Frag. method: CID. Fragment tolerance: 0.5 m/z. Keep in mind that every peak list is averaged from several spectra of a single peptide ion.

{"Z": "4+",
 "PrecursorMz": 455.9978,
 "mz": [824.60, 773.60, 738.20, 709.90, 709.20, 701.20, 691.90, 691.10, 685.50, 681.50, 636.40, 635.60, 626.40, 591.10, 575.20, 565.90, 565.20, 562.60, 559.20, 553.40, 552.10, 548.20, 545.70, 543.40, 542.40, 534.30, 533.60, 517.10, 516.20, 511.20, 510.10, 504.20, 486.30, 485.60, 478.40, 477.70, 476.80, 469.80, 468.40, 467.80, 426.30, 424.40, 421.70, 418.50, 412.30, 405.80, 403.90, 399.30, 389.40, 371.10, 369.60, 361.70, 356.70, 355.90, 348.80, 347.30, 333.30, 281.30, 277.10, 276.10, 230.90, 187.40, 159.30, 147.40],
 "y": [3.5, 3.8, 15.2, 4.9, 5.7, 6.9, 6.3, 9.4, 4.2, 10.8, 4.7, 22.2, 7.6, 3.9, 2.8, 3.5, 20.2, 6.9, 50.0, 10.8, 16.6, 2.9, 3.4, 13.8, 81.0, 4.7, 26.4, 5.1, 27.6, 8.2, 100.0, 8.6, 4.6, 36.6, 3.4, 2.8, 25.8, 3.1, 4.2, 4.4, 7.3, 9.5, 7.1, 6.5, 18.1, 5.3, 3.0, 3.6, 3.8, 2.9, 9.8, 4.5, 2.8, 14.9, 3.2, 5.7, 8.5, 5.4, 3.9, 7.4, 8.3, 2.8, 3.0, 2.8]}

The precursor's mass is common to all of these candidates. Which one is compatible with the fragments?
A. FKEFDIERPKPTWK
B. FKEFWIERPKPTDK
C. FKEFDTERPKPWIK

The answer is FKEFWIERPKPTDK, option B. Count of matched b and y ions: 13 for A, 22 for B and 11 for C.

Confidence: 99%
Annotation:
- y8^2, 485.60
- y9^2, 542.40
- y10^2, 635.60
- y12^3, 516.20
- b2, 276.10
- b4, 552.10
- b5, 738.20
- b5^2, 369.60
- b10^2, 681.50
- y8-H2O^2, 476.80